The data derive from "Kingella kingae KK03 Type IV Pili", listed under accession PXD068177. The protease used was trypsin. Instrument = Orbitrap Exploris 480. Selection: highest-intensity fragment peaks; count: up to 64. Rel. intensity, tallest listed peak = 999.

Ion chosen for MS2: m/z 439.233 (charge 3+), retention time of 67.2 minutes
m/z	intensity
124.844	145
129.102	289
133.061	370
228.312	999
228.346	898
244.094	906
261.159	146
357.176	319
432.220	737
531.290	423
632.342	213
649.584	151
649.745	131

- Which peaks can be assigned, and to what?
  129.102 → y1-H2O
244.094 → b2
261.159 → y2
357.176 → b3
432.220 → y4
531.290 → y5
632.342 → y6

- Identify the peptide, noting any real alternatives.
  DQIVDLTVGNNK
Est. probability: 99%

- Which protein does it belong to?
  Keratin, type I cytoskeletal 9 (KRT9, P35527, Homo sapiens), residues 213 to 224.

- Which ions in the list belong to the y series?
  y2, y4, y5 and y6.

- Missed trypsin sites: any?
  There are none.